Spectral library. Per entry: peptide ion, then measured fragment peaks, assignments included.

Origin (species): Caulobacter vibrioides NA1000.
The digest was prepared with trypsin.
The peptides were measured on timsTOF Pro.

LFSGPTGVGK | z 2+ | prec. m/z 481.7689
- (204.134, 7) (y(2))
- (220.106, 4)
- (233.165, 5) (a(2))
- (261.162, 6) (b(2))
- (262.158, 3)
- (265.807, 5)
- (274.117, 3)
- (279.661, 4) (y(6)++)
- (280.671, 3)
- (312.167, 3)
- (324.080, 3)
- (351.699, 4) (y(8)++)
- (362.191, 3)
- (371.796, 7)
- (382.175, 12)
- (394.229, 4)
- (434.666, 5)
- (440.755, 3)
- (445.798, 18)
- (471.256, 8)
- (473.270, 3)
- (499.247, 8)
- (558.318, 7) (y(6))
- (559.328, 5)
- (564.297, 3)
- (574.285, 3)
- (590.329, 3)
- (615.348, 19) (y(7))
- (616.322, 3)
- (649.285, 8)
- (666.350, 3)
- (670.369, 4)
- (682.330, 3)
- (684.373, 9) (y(8)-H2O)
- (702.377, 100) (y(8))
- (712.358, 3)
- (831.434, 6) (y(9)-H2O)
- (849.399, 4)
- (849.449, 23) (y(9))
- (850.374, 5)
P(correct): 99%